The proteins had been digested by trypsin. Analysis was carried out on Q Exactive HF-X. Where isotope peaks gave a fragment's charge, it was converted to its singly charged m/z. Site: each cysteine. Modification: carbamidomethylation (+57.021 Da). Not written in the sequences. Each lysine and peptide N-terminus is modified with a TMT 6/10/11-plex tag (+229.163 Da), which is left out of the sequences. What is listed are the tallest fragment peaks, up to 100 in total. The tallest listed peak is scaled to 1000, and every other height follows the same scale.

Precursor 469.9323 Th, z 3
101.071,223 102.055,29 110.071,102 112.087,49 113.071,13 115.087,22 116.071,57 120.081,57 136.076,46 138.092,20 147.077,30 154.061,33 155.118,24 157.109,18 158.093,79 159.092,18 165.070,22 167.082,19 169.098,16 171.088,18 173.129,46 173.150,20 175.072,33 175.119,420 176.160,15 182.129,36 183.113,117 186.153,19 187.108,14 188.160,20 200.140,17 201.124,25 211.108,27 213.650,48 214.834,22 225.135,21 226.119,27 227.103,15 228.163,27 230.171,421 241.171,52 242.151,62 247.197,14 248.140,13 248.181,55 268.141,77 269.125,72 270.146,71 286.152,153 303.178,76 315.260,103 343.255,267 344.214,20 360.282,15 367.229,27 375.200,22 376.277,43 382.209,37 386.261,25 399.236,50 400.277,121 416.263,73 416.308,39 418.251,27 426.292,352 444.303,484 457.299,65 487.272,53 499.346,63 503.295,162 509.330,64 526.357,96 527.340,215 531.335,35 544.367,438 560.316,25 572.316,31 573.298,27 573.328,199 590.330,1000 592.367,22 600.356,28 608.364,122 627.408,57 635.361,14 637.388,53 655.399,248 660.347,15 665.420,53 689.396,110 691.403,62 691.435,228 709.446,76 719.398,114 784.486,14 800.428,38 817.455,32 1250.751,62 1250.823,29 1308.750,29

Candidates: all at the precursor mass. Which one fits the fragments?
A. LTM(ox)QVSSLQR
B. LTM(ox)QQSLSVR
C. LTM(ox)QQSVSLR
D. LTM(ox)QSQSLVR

(A)

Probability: 0.99
Fragment matches:
- immonium Q, 101.071
- immonium R-17, 112.087
- int SS-28, 147.077
- y1-18, 157.109
- y1-17, 158.093
- int VS-18, 169.098
- int SL-28, 173.129
- int SS, 175.072
- y1, 175.119
- int SL-18, 183.113
- int VS, 187.108
- int SL, 201.124
- tag ion, 230.171
- int LQ, 242.151
- y2-17, 286.152
- y2, 303.178
- a1, 315.260
- b1, 343.255
- y3-17, 399.236
- y3, 416.263
- a2, 416.308
- b2-18, 426.292
- b2, 444.303
- y4, 503.295
- b3-64, 527.340
- y5-18, 572.316
- y5-17, 573.298
- b3-18, 573.328
- y5, 590.330
- b4-64, 655.399
- y6, 689.396
- a4, 691.403
- b4, 719.398
- y7-17, 800.428
- y7, 817.455